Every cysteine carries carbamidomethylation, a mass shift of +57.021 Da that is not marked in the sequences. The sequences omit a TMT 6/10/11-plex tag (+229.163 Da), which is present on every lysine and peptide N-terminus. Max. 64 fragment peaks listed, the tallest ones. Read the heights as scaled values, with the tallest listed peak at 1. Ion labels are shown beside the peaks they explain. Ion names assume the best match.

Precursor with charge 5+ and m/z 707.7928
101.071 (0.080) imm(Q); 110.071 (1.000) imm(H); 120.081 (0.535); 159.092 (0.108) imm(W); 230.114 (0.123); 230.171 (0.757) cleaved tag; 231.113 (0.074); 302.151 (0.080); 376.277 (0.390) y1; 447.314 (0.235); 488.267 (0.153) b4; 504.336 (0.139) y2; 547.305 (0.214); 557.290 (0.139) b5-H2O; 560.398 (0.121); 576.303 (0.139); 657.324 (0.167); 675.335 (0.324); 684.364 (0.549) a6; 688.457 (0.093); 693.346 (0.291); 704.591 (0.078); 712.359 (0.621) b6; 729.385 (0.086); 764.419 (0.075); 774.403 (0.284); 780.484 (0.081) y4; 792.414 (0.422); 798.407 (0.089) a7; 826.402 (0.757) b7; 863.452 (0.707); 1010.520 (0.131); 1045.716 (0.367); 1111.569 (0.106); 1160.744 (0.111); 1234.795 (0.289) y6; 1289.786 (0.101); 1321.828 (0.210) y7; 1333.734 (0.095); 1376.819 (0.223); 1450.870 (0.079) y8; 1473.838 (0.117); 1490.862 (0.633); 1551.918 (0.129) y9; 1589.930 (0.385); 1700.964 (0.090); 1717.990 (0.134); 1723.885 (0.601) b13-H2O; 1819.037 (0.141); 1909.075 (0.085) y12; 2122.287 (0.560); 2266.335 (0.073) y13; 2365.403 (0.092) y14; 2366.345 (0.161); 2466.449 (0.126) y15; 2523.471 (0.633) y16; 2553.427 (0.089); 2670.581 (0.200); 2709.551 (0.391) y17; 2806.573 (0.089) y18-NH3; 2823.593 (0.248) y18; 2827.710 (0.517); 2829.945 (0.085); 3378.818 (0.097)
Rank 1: GGSGSHNWGTVKDELTESPKYIQK
Assignment confidence: 99%
Mods: only the fixed ones; Precursor mass error: -0.4 ppm; Matched intensity: 49%; Backbone bonds with an ion: 15 of 23; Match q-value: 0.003; Protein: SERPINE1 mRNA-binding protein 1 (SERBP1, Q8NC51); Stretches of unproven order: G1-G4, S5-H6, D13-L15, P19-K20, Y21-I22

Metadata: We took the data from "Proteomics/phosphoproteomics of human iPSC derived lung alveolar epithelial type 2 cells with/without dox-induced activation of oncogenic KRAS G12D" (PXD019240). Origin (species): Homo sapiens. Sample details: strain: iPSC line with NKX2-1 GFP and SFTPC tdTomato reporters; material: iPSC-derived alveolar epithelial type 2 cells; genotype: doxycycline-inducible KRAS G12D in AAVS1; extract: whole proteome; tmt mix: doxycycline vs vehicle. Proteolysis: trypsin. The data come from Q Exactive HF-X. Where isotope peaks gave a fragment's charge, it was converted to its singly charged m/z.